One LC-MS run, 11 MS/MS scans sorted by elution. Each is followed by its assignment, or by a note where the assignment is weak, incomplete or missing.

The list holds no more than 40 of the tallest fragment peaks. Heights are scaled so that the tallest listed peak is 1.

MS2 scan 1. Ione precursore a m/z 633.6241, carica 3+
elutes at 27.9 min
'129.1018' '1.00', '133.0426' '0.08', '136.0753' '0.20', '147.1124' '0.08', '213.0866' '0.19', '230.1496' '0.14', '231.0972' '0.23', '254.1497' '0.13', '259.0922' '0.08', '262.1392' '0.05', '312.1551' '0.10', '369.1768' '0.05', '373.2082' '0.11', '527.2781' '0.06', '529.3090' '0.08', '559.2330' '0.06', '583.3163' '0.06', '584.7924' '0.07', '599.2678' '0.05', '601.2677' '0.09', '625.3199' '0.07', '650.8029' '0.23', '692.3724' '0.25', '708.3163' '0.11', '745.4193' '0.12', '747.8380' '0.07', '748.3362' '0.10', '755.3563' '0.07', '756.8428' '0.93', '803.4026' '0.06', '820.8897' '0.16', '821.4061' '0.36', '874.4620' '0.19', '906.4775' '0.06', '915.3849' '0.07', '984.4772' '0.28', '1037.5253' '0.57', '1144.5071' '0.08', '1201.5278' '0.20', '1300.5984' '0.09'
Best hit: no reliable match
Measured neutral mass: 1897.850 Da

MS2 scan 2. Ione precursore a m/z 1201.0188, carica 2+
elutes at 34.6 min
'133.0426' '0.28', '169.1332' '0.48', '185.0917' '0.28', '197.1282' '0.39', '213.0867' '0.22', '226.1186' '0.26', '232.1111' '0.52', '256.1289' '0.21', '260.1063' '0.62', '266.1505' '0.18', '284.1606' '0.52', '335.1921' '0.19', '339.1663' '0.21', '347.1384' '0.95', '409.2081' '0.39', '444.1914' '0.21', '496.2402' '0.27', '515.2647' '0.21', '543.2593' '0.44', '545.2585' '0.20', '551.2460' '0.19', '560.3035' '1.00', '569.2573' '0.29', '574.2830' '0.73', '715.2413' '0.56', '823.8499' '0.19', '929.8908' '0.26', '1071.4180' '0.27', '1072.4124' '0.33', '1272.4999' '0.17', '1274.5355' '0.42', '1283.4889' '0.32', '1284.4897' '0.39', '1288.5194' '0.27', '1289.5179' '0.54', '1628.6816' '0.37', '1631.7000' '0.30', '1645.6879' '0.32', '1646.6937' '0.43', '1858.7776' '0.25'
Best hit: C(+57.02)VSPVPDP(+15.99)SATPEDEEDPQSTK (35%)
Measured neutral mass: 2400.023 Da
Fragment assignments: a1 (133.04), int PV-28 (169.13), int SP (185.09), int PV (197.13), int PD (213.09), int PQ (226.12), a2 (232.11), b2 (260.11), int VSP-18 (266.15), int VSP (284.16), y3 (335.19), b3 (347.14), int PVPD (409.21), b4 (444.19), a5 (515.26), b5 (543.26), y5 (560.30), int PEDEED (715.24), y15^2+ (823.85), y17^2+ (929.89), y11 (1274.54), y15-18 (1628.68), y15 (1646.69), y17 (1858.78)

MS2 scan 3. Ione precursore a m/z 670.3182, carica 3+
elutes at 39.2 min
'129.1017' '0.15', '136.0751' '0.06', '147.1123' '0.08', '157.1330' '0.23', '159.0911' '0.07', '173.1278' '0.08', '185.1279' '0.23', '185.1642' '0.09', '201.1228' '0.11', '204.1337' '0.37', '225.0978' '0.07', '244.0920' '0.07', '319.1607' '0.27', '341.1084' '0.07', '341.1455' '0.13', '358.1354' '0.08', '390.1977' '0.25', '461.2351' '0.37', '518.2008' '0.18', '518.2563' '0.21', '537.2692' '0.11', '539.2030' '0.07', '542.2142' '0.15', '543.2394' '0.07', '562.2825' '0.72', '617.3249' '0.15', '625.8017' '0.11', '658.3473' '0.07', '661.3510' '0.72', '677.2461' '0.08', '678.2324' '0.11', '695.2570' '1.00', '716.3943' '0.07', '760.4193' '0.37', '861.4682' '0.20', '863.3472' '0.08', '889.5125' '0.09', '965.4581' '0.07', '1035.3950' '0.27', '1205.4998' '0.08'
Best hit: LAENDQPAGDLTVVTAADGK plus an aluminium ion in place of three protons (+23.958 Da), site not determined (90%)
Source protein: Lipocalin-like domain-containing protein (CUB97_06975, A0A2M8M9W2) | Measured neutral mass: 2007.933 Da
Fragment assignments: y1-18 (129.10), y1 (147.11), a2 (157.13), int TV-28 (173.13), b2 (185.13), int TV (201.12), y2 (204.13), int EN (244.09), y3 (319.16), int PAGD (341.15), y4 (390.20), y5 (461.24), y6 (562.28), y7 (661.35), b6-18 (677.25), b6-17 (678.23), b6 (695.26), y8 (760.42), y9 (861.47), b8 (863.35), b10 (1035.40)

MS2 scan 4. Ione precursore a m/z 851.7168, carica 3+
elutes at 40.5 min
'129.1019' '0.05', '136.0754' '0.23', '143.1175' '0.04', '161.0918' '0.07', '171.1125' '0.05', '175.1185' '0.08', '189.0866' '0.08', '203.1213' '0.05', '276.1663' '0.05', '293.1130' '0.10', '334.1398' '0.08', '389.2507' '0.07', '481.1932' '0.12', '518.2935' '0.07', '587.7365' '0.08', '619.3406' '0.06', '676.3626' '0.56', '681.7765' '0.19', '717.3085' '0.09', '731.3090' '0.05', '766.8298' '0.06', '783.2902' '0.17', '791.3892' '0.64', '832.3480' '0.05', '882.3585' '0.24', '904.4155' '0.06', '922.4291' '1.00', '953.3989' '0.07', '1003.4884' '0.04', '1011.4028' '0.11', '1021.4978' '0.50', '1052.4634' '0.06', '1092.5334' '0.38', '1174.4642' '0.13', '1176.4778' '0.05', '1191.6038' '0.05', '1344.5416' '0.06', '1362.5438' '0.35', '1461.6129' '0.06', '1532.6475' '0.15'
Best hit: ASYEVN(+0.98)HTGTDADVAVMDGTELTR (85%)
Modified residues: deamidation on N6 | Calculated monoisotopic mass: 2552.1337 Da | Bonds covered: 12 of 23 | Source protein: Porin (CTM53_07345, A0AAJ3RUD1) | Measured neutral mass: 2552.129 Da
Fragment assignments: imm. Y (136.08), int VA-28 (143.12), int VA (171.11), y1 (175.12), y2 (276.17), int YE (293.11), y3 (389.25), y4 (518.29), y5 (619.34), y6 (676.36), b13^2+ (681.78), b14^2+ (731.31), b15^2+ (766.83), y7 (791.39), y8-18 (904.42), y8 (922.43), y9-18 (1003.49), y9 (1021.50), y10 (1092.53), b11 (1176.48), y11 (1191.60), b13-18 (1344.54), b13 (1362.54), b14 (1461.61), b15 (1532.65)

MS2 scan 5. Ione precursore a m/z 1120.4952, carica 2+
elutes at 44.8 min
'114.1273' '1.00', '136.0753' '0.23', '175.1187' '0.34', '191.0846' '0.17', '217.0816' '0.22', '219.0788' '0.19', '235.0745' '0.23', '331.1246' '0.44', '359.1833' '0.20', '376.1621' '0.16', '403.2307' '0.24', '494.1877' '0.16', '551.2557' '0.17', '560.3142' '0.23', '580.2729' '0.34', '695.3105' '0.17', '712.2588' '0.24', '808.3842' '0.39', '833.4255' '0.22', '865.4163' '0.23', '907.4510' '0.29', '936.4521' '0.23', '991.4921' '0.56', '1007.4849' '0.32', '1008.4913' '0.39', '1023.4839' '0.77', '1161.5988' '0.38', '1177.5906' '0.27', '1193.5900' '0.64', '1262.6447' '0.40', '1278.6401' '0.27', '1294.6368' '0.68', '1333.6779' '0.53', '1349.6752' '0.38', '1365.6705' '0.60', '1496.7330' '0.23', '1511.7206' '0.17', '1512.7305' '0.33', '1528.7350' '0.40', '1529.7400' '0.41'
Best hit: SMSENYYATGLSAGIQSSW(+31.99)R (45%); or SMSENYYATGISAGIQSSW(+31.99)R (45%)
Mass alone cannot separate the I and L versions.
Measured neutral mass: 2238.976 Da
Fragment assignments (best match): imm. Y (136.08), y1 (175.12), a2 (191.08), int SE (217.08), b2 (219.08), int SEN (331.12), y2-17 (376.16), int SENY (494.19), y5 (695.31), b6 (712.26), y7 (865.42), y8 (936.45), y9 (1023.48), y11 (1193.59), y12 (1294.64), y13 (1365.67), y14-17 (1511.72), y14 (1528.74), y14 iso1 (1529.74)

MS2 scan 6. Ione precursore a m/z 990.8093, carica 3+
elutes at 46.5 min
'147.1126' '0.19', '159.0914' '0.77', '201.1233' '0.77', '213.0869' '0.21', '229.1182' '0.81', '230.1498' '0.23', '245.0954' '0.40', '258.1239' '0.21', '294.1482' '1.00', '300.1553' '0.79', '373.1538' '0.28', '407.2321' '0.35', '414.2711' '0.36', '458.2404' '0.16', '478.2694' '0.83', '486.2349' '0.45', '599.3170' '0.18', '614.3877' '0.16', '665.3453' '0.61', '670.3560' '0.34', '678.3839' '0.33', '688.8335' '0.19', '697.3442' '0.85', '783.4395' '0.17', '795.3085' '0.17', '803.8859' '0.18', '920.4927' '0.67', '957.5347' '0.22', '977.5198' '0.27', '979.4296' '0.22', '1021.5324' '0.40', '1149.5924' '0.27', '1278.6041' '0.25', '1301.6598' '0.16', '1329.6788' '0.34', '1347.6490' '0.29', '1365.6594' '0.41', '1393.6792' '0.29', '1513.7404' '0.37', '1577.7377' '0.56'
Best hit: DLAWIALHGPM(+31.99)GSPDPMQTNQSIAIM(+15.99)K (50%); or DLAWIALHGPMGSPDPM(+31.99)QTNQSIAIM(+15.99)K (35%)
Positional isomers that this scan does not fully resolve.
Measured neutral mass: 2969.406 Da
Fragment assignments (best match): y1 (147.11), imm. W (159.09), a2 (201.12), int PD (213.09), b2 (229.12), y2-64 (230.15), int AW (258.12), y2 (294.15), b3 (300.16), y3 (407.23), y4-64 (414.27), a4 (458.24), y4 (478.27), b4 (486.23), b5 (599.32), y6-64 (614.39), b6 (670.36), y6 (678.38), b7 (783.44), b8 (920.49), y9-64 (957.53), b9 (977.52), y9 (1021.53), y10 (1149.59)

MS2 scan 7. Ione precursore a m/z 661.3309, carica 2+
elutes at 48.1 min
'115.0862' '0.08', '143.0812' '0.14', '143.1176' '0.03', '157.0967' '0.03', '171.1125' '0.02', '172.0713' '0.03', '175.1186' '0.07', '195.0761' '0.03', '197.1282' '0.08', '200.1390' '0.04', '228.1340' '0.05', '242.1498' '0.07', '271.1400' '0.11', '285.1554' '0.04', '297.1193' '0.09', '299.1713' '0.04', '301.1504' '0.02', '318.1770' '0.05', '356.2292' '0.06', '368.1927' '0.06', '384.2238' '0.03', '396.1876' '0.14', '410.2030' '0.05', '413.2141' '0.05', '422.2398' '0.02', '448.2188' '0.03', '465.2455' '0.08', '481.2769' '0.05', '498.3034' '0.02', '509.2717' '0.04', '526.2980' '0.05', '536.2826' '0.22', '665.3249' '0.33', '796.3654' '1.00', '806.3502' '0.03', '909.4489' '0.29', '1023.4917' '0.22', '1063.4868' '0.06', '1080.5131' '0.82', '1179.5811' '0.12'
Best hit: AAVGNIMEAFE(+14.02)R (90%)
Modified residues: methylation on E11 | Calculated monoisotopic mass: 1320.6496 Da | Bonds covered: 10 of 11 | Measured neutral mass: 1320.647 Da
Fragment assignments: a2 (115.09), b2 (143.08), int AV-28 (143.12), int VG (157.10), int AV (171.11), int GN (172.07), y1 (175.12), int NI-28 (200.14), int NI (228.13), b3 (242.15), int VGN (271.14), int GNI (285.16), b4 (299.17), y2-17 (301.15), y2 (318.18), int VGNI (384.22), b5-17 (396.19), b5 (413.21), y3-17 (448.22), y3 (465.25), a6 (498.30), b6-17 (509.27), b6 (526.30), y4 (536.28), y5 (665.32), y6 (796.37), y7 (909.45), y8 (1023.49), y9-17 (1063.49), y9 (1080.51), y10 (1179.58)

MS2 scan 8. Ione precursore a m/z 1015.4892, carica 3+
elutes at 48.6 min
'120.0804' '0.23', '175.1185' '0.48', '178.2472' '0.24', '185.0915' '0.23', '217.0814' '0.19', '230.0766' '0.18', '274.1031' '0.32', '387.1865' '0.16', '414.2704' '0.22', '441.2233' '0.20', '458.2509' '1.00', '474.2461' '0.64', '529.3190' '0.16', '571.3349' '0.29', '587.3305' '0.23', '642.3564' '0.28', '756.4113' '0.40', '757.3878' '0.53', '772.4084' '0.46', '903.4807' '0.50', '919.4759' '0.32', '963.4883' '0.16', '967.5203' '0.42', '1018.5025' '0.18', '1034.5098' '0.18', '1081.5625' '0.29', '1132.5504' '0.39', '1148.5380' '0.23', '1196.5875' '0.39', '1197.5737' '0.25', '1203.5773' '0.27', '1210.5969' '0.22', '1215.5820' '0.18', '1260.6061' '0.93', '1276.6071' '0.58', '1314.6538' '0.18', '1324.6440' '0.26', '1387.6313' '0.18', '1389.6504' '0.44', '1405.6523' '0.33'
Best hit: TDGLVRDPINDQTTLEGANDFGQLPW(+15.99)R (30%)
Measured neutral mass: 3043.446 Da
Fragment assignments: imm. F (120.08), y1 (175.12), b2 (217.08), int ND (230.08), b3 (274.10), b4 (387.19), y3 (474.25), y4 (587.33), b6 (642.36), b7 (757.39), y6 (772.41), y7 (919.48), b9 (967.52), y8 (1034.51), b10 (1081.56), y9 (1148.54), b11 (1196.59), y11 (1276.61), b12 (1324.64), y12-18 (1387.63), y12 (1405.65)

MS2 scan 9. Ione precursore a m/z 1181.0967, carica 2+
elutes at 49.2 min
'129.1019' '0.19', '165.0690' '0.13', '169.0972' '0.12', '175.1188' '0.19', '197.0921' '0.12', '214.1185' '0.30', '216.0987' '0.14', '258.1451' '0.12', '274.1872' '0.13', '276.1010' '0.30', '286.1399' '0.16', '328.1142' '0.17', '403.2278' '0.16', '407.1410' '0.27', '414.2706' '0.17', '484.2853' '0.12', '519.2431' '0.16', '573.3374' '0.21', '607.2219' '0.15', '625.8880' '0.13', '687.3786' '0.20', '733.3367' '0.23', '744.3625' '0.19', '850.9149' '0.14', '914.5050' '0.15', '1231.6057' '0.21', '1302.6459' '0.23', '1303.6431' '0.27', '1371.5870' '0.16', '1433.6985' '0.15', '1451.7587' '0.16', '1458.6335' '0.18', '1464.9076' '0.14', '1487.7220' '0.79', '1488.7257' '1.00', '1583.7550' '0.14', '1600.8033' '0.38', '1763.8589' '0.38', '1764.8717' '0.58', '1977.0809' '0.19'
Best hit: VNVDGIYLGQAN(-17.03)GYQVNGLEVR (70%)
Measured neutral mass: 2360.179 Da
Fragment assignments: y1 (175.12), b2-17 (197.09), b2 (214.12), y2 (274.19), int DGI (286.14), y3 (403.23), y5 (573.34), y6 (687.38), y14^2+ (744.36), y8 (914.51), y11 (1231.61), y12 (1302.65), y12 iso1 (1303.64), y14 (1487.72), y14 iso1 (1488.73), y15 (1600.80), y16 (1763.86), y16 iso1 (1764.87)

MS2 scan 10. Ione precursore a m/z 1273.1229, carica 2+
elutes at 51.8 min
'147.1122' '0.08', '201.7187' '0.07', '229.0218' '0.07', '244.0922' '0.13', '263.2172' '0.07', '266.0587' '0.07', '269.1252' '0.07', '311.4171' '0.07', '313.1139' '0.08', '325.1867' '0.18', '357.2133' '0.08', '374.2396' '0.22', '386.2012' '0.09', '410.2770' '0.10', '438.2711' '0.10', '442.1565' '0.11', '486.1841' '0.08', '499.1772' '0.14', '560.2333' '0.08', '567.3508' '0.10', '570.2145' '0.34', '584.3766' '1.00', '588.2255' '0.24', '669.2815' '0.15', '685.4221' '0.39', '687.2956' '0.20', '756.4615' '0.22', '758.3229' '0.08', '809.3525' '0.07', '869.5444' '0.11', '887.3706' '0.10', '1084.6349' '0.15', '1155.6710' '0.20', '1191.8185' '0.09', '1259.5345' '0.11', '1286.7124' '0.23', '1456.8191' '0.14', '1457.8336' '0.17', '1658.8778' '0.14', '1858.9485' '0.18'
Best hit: SN(+0.98)AGEGAVAESDGIMAGSALATPINLK (95%)
Modified residues: deamidation on N2 | Calculated monoisotopic mass: 2544.2377 Da | Bonds covered: 13 of 26 | Measured neutral mass: 2544.231 Da
Fragment assignments: y1 (147.11), int N(+0.98)AG (244.09), b4-18 (313.11), int PIN (325.19), y3-17 (357.21), y3 (374.24), int PINL (438.27), b5-18 (442.16), b6-18 (499.18), a7 (560.23), y5-17 (567.35), b7-18 (570.21), y5 (584.38), b7 (588.23), b8-18 (669.28), y6 (685.42), b8 (687.30), y7 (756.46), y8 (869.54), b10 (887.37), y11 (1084.63), y12 (1155.67), b14 (1259.53), y13 (1286.71), y15 (1456.82), y15 iso1 (1457.83), y17 (1658.88), y19 (1858.95)

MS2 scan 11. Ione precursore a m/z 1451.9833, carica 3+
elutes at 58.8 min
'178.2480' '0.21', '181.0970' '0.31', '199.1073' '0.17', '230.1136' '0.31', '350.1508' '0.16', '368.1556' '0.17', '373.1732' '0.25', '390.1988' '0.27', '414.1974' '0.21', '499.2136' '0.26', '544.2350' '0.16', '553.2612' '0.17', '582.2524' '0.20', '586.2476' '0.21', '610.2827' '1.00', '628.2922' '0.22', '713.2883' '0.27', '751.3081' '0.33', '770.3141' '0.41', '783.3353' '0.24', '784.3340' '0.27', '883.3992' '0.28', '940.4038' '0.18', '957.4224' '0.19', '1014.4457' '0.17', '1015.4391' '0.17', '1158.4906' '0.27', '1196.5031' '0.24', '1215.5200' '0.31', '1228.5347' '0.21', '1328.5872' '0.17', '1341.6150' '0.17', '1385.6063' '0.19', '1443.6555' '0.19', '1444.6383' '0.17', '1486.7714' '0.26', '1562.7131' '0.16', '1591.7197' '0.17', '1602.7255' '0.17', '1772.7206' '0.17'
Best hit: no peptide assigned
Measured neutral mass: 4352.928 Da

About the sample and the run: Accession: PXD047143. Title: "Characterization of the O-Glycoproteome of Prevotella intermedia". Organism(s): Prevotella intermedia ATCC 25611 = DSM 20706. Recorded for this sample: strain: ATCC 25611. The digestion used trypsin. The data come from Orbitrap Fusion Lumos.